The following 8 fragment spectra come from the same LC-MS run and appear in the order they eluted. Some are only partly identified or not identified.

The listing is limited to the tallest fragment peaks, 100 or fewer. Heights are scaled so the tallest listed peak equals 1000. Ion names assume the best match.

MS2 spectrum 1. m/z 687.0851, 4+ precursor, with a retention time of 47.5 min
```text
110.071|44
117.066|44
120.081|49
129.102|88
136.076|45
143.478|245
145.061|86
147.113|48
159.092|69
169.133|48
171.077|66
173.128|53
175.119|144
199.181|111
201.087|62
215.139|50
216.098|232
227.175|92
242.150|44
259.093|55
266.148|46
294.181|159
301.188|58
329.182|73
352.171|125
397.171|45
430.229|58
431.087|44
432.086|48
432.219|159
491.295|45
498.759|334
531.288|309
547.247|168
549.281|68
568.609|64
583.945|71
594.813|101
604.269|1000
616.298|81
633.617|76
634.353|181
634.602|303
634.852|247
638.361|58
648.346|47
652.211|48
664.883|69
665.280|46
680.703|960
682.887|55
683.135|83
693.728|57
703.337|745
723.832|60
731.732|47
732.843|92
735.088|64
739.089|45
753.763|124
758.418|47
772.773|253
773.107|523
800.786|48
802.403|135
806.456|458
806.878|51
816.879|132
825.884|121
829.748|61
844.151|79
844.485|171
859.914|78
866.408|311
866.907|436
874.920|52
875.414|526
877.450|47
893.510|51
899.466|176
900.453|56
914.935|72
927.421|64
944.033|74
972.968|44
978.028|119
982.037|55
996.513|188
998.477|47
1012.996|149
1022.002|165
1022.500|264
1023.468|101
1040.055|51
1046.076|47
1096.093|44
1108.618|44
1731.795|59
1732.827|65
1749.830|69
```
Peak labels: y1 +R 175.12, y3 +QE 432.22, y4 +D 547.25, y5 +G 604.27, y6 +V 703.34, y6^2 352.17, y7 +V 802.40, y8 +P 899.47, y9 +P 996.51, y9^2 498.76, y15^2 859.91, y22^3 829.75, b2 +EE 259.09, b13^2 732.84, b14^2 +W 825.88, b15 +V 1749.83, b15^2 875.41, b15^3 583.95, b16^3 +P 616.30, b18^2 +PV 1022.00, b13-H2O^2 723.83, b14-H2O^2 816.88, b15-H2O 1731.80, b15-H2O^2 866.41, b15-NH3^2 866.91, b16-H2O^2 914.94, b18-H2O^2 1013.00, IQ internal 242.15, VPP internal 294.18, imm. H 110.07, imm. W 159.09, b18^2 isotope 1022.50
First choice: EEIQN(+0.98)IGKNDNAHWVPPVVGDQER (uncertain) or EEIQNIGKN(+0.98)DNAHWVPPVVGDQER (outside chance) or EEIQ(+0.98)NIGKNDNAHWVPPVVGDQER (outside chance)
Too few site-determining ions to place the modification firmly.
Protein's organism: Caenorhabditis elegans

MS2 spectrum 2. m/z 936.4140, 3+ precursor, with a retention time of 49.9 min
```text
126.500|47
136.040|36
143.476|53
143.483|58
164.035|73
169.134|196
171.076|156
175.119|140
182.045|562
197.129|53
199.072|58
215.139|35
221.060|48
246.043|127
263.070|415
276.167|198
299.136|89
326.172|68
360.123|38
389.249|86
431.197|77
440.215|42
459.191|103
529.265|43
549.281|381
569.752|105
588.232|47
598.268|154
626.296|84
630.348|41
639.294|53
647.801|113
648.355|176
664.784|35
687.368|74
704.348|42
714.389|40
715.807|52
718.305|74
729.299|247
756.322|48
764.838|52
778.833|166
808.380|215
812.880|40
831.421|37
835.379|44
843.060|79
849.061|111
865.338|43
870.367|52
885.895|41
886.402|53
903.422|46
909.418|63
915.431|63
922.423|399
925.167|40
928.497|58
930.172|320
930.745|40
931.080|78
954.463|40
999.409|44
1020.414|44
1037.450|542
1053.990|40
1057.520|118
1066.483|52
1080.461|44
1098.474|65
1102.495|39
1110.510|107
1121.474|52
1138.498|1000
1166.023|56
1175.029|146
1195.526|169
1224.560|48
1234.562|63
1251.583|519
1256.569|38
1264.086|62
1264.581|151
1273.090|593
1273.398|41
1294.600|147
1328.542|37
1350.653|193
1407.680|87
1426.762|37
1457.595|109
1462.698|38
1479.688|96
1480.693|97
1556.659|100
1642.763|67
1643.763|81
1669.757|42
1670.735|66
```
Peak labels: y1 +R 175.12, y2 +T 276.17, y3 +I 389.25, y4 +C(+57.02) 549.28, y5 +V 648.36, y6 +C(+57.02) 808.38, y7 +N 922.42, y8 +D 1037.45, y9 +T 1138.50, y9^2 569.75, y10 +L 1251.58, y10^2 626.30, y11 +V 1350.65, y12 +E 1479.69, y13 +Y 1642.76, y17^2 1110.51, y18^2 +E 1175.03, y19^2 +V 1224.56, y20^2 +P 1273.09, y20^3 849.06, b2 +DM(+15.99) 263.07, b3 +P 360.12, b4 +V 459.19, b5 +E 588.23, b7 +NY 865.34, b10 +DK(+57.02)Y 1328.54, b10^2 664.78, b11 +E 1457.60, b11^2 729.30, b12 +V 1556.66, b12^2 778.83, b13 +L 1669.76, b13^2 835.38, b14^2 +T 885.90, y8-NH3 1020.41, y9-NH3 1121.47, y10-NH3 1234.56, y13-H2O^2 812.88, y18-H2O^2 1166.02, y20-H2O^2 1264.09, y20-NH3^2 1264.58, b2-CH4SO 199.07, a4 431.20, prec-NH3^3 930.75, PV-CO internal 169.13, PV internal 197.13, LT internal 215.14, PVE internal 326.17, PVEN internal 440.22, PVENYD internal 718.31, b14^2 isotope 886.40, prec-NH3^3 isotope 931.08, y12 isotope 1480.69, y13 isotope 1643.76
First choice: DM(+15.99)PVENYDK(+57.02)YEVLTDNC(+57.02)VC(+57.02)ITR (uncertain) or DM(+15.99)PVENYD(+57.02)KYEVLTDNC(+57.02)VC(+57.02)ITR (outside chance)
Too few site-determining ions to place the modification firmly.

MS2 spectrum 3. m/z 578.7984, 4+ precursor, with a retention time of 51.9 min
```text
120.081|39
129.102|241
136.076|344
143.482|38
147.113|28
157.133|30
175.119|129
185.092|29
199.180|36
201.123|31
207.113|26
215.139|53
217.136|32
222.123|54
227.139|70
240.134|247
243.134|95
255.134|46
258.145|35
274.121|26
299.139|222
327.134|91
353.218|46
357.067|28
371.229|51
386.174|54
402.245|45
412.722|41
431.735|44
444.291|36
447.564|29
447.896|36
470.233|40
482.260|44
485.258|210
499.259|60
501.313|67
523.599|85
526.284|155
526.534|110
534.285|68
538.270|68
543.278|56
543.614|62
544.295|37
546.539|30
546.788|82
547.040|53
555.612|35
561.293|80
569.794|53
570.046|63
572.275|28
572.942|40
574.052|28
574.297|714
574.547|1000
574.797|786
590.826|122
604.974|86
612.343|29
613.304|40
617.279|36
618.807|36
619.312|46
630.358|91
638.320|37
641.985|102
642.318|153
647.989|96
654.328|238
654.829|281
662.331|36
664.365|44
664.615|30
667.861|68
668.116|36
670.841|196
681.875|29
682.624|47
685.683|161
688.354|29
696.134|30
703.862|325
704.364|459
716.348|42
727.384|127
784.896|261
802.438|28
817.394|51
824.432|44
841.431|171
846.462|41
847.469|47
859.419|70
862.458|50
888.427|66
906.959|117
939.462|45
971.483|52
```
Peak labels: y1 +R 175.12, y3 +NI 402.25, y4 +V 501.31, y5 +E 630.36, y6 +H(+57.02) 824.43, y6^2 412.72, y7 +D 939.46, y7^2 470.23, y8^2 +K 534.29, y9^2 +L 590.83, y10^2 +C(+57.02) 670.84, y10^3 447.56, y11^2 +L 727.38, y11^3 485.26, y12^2 +D 784.90, y12^3 523.60, y13^2 +L 841.43, y13^3 561.29, y14^2 +M 906.96, y14^3 604.97, y15^2 +E 971.48, y15^3 647.99, y16^3 +I 685.68, y17^4 +K 546.54, b2 +EK 258.15, b3 +I 371.23, b7 859.42, y5-H2O 612.34, y10-NH3^2 662.33, b2-H2O 240.13, b3-H2O 353.22, b4-H2O 482.26, b5-H2O 613.30, prec-H2O^4 574.30, prec-NH3^4 574.55, IE-CO internal 215.14, IE internal 243.13, LC(+57.02) internal 274.12, y10^3 isotope 447.90, prec-NH3^4 isotope 574.80
First choice: EKIEMLDLC(+57.02)LKDH(+57.02)EVNIR (probable)
Modifications: carbamidomethylation on C9 and carbamidomethylation on H13
Protein's organism: Caenorhabditis elegans

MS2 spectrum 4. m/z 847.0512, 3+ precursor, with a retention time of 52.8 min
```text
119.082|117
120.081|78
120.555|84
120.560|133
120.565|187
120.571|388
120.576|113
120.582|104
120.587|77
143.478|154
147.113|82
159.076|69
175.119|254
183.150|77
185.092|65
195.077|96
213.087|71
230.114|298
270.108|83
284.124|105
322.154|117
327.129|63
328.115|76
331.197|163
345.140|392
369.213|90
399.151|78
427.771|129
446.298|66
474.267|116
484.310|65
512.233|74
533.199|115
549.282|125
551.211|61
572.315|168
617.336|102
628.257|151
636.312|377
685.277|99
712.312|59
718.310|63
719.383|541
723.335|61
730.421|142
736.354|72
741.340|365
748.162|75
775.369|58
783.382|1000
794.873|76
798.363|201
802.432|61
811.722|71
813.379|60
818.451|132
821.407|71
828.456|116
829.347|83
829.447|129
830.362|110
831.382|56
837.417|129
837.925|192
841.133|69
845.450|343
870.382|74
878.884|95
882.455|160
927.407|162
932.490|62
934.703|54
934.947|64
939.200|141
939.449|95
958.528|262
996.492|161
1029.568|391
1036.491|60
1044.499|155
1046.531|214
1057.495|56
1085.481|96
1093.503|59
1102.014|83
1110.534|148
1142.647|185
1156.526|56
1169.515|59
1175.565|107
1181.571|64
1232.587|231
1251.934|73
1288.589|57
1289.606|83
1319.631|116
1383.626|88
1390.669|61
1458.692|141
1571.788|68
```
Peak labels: y1 +R 175.12, y2 +M(+15.99) 322.15, y4 +NL 549.28, y5 +S 636.31, y6 +F 783.38, y7 +V 882.46, y8 +N 996.49, y9 +N 1110.53, y10 +A 1181.57, y12 +SD 1383.63, b2 +TQ 230.11, b3 +D 345.14, b6 +PDA 628.26, b7 +I 741.34, b8 +E(+57.02) 927.41, b10 +GT 1085.48, y5-CH4SO 572.32, y6-CH4SO 719.38, y7-CH4SO 818.45, y8-CH4SO 932.49, y9-CH4SO 1046.53, y9-NH3 1093.50, y12-CH4SO 1319.63, y13-CH4SO 1390.67, y15-NH3^2 798.36, b2-NH3 213.09, b3-H2O 327.13, b3-NH3 328.12, b7-H2O 723.34, PDA internal 284.12, DPDA internal 399.15, imm. F 120.08
First choice: TQDPDAIE(+57.02)GTASDANNVFSNLM(+15.99)R (uncertain) or TQDPD(+57.02)AIEGTASDANNVFSNLM(+15.99)R (outside chance) or TQDPDAIEGTASD(+57.02)ANNVFSNLM(+15.99)R (outside chance)
Too few site-determining ions to place the modification firmly.

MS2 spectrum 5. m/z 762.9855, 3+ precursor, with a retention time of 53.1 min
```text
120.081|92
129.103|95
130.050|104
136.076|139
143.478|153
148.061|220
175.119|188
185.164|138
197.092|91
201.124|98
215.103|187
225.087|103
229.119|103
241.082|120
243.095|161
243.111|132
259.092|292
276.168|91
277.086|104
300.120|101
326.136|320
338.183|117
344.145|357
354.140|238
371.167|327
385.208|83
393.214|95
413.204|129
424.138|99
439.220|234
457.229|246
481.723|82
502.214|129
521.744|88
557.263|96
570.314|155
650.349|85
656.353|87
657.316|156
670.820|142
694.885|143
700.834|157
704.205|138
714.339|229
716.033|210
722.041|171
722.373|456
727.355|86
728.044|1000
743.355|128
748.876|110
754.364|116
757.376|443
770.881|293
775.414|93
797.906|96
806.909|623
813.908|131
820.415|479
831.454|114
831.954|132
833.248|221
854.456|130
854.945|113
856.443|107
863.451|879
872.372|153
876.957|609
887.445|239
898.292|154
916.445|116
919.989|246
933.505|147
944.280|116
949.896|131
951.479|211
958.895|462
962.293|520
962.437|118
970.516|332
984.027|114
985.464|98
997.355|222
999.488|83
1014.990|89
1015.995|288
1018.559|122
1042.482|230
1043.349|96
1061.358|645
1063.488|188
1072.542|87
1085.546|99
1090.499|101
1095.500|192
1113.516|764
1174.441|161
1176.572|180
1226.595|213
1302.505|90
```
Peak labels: y1 +E 148.06, y3 +M(+15.99)E 424.14, y5 +E(+21.98)E 704.21, y6 +E 833.25, y7 +E 962.29, y8 +V 1061.36, y9 +I 1174.44, y11 +GA 1302.51, b4 243.11, b5 +Q 371.17, b10 872.37, b11 +L 985.46, b12 +G 1042.48, b13 +A 1113.52, b14 +I 1226.60, y1-H2O 130.05, y2-H2O 259.09, y7-CH4SO 898.29, y7-H2O 944.28, y8-CH4SO 997.36, y8-H2O 1043.35, b5-NH3 354.14, b13-H2O 1095.50, PTTSD internal 502.21
First choice: GAGGQPTTSDLGAIVEEEEM(+15.99)EE and a sodium ion in place of a proton (+21.982 Da), position not fixed by the fragments (probable)
Protein's organism: Caenorhabditis elegans

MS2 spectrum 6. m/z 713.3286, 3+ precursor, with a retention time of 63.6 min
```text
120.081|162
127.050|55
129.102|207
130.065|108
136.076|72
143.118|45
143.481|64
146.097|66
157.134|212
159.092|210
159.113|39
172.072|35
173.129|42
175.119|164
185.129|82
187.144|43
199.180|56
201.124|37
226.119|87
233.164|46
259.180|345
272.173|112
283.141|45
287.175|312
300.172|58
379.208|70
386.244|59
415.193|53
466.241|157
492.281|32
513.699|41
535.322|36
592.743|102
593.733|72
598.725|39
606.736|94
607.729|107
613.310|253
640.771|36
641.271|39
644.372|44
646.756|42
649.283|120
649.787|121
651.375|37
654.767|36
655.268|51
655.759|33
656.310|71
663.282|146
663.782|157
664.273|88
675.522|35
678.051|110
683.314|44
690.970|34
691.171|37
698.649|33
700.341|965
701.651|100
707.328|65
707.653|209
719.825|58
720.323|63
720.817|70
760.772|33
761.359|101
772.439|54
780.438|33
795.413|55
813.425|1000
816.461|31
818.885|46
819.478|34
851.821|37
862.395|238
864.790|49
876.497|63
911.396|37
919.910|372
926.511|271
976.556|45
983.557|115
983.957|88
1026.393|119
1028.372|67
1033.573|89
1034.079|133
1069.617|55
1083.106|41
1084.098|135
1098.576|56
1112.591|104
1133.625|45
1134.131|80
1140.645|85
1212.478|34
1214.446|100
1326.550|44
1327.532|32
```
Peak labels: y1 +R 175.12, y3 +GF 379.21, y4 +S 466.24, y5 +F 613.31, y6 +S 700.34, y7 +L 813.43, y8 +L 926.51, y9 +W 1112.59, y13^2 818.89, y14^2 +S 862.40, y15^2 +D 919.91, y16^2 +K 983.96, y16^3 656.31, b2 +GN 172.07, b4 +KD 415.19, b9 1026.39, b9^2 513.70, b10 +W 1212.48, b10^2 606.74, b11^2 +L 663.28, b12^2 +L 719.83, y6-NH3 683.31, y7-H2O 795.41, y15-NH3^2 911.40, b3-NH3 283.14, b11-NH3^2 654.77, a3 272.17, prec-H2O^3 707.33, prec-NH3^3 707.65, LS-CO internal 173.13, LS internal 201.12, WL internal 300.17, imm. F 120.08, imm. W 159.09, b11-NH3^2 isotope 655.27, b11^2 isotope 663.78, b12^2 isotope 720.32
First choice: GNKDSDC(+57.02)LNWLLSFSGFR plus a sodium ion in place of a proton (+21.982 Da), site not determined (probable)
Protein's organism: Caenorhabditis elegans

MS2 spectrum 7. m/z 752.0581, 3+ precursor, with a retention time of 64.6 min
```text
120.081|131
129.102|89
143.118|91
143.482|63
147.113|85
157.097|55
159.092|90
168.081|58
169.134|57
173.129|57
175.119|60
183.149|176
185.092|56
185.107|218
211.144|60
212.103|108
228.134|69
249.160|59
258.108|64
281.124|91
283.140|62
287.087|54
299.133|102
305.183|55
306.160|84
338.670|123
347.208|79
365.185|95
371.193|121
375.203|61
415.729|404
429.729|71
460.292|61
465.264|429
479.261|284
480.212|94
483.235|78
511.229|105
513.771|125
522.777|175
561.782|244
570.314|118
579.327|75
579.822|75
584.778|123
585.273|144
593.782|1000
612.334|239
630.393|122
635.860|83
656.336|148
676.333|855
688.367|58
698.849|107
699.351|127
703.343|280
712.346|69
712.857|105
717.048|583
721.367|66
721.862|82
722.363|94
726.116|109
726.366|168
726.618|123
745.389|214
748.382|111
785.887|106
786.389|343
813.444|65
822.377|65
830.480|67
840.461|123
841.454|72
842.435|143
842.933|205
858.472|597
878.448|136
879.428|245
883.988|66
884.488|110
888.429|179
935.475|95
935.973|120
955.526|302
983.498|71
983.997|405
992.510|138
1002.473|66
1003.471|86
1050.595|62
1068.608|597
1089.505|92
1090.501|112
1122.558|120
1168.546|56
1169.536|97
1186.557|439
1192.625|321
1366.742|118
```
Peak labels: y1 +K 147.11, y3 +SA 305.18, y7 748.38, y8 +M 879.43, y9 +L 992.51, y11 +SL 1192.63, b2 +GV 157.10, b13-NH3^2 745.39, a2 129.10
First choice: GVRDYAM(+57.02)IVSLLMNEVTSAK (outside chance) or GVRD(+57.02)YAMIVSLLMNEVTSAK (outside chance)
Too few site-determining ions to place the modification firmly.

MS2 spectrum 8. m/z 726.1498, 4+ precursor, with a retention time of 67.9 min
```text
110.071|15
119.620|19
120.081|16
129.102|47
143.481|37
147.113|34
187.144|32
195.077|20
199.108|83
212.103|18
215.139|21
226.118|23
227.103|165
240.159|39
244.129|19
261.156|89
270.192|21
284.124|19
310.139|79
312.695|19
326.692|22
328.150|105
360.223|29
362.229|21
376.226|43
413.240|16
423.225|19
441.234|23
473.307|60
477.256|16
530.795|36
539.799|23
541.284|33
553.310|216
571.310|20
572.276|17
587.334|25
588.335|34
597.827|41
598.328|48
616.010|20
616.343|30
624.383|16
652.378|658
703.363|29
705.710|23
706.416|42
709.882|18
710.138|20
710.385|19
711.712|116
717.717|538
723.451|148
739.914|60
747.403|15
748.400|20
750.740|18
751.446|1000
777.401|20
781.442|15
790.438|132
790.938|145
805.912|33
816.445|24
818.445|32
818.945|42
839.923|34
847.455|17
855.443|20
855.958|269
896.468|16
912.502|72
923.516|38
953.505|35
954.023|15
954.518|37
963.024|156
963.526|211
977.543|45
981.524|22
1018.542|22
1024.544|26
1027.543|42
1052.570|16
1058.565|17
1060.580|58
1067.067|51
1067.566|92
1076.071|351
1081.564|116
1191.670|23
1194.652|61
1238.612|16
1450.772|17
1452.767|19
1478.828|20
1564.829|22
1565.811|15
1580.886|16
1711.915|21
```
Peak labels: y1 +K 147.11, y13 1478.83, y13^2 739.91, y15^2 +MT 855.96, y16^2 +I 912.50, y17^2 +T 963.02, y18^2 +E 1027.54, y19^2 +P 1076.07, y19^3 717.72, y20^3 +V 750.74, b2 +IR 270.19, b5 +PAD 553.31, b6 +V 652.38, b6^2 326.69, b7 +V 751.45, b7^2 376.23, b9 +PE 977.54, b10^2 +T 539.80, b11 +I 1191.67, b14^2 +MTK(+27.99) 790.44, y1-H2O 129.10, y14-H2O^2 781.44, y15-NH3^2 847.46, y17-H2O^2 954.02, y17-NH3^2 954.52, y18-H2O^2 1018.54, y19-H2O^2 1067.07, y19-NH3^2 1067.57, b10-H2O 1060.58, b10-H2O^2 530.80, b11-H2O^2 587.33, a6 624.38, a7 723.45, TI-CO internal 187.14, PE-CO internal 199.11, TI internal 215.14, PE internal 227.10, PAD internal 284.12, PET-H2O internal 310.14, PET internal 328.15, PETI internal 441.23, PETIM internal 572.28, imm. H 110.07, b14^2 isotope 790.94, y17^2 isotope 963.53
First choice: IRPADVVPETIMTK(+27.99)IGAHIDDIVNKK (outside chance) or IRPADVVPETIMTKIGAHIDDIVNK(+27.99)K (outside chance)
Too few site-determining ions to place the modification firmly.

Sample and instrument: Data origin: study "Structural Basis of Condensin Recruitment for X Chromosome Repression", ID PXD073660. Origin (species): Caenorhabditis elegans. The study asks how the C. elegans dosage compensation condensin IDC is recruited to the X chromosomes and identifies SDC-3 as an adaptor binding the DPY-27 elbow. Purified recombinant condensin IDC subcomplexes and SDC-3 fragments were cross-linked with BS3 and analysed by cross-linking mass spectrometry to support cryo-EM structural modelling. Sample conditions: treatment: BS3 cross-linking; dose: 0.5 mM BS3; extract: in-gel trypsin digest of cross-linked bands. The protease used was trypsin. Instrument | Orbitrap Ascend.